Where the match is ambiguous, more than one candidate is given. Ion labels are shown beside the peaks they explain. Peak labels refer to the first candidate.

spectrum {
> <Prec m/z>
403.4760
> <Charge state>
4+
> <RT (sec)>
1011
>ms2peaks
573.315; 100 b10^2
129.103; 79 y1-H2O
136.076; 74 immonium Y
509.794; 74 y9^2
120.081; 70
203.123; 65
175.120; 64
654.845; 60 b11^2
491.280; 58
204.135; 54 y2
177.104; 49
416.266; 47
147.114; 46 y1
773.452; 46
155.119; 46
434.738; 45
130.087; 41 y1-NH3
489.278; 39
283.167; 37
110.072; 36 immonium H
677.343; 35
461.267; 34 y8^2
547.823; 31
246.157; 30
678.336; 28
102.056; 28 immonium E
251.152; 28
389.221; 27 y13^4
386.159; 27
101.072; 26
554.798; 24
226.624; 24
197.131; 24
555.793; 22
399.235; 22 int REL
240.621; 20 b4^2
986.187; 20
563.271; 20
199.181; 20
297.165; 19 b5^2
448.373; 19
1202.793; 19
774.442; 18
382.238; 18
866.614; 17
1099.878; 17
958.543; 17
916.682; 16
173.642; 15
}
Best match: GHRELPIRADYVGK [very strong]
Mods: none
Chemical formula: C71H115N23O20
Monoisotopic mass: 1609.8689 Da
Precursor error: +3.7 ppm
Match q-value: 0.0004
Organism: Acididesulfobacillus acetoxydans
Residues whose order the peaks leave open: H2-E4, I7-D10

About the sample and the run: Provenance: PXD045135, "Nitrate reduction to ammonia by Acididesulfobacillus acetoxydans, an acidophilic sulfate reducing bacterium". Source species: Acididesulfobacillus acetoxydans. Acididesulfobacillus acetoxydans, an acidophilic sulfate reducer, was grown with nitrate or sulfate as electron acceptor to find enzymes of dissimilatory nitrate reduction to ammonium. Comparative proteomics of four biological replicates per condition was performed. The sample: strain: DSM 29876; material: cells; medium: anoxic basal medium with glycerol and yeast extract; time: mid-exponential phase; treatment: sulfate as electron acceptor (20 mM sulfate). The digestion used trypsin. Acquisition: HCD on Orbitrap Exploris 480.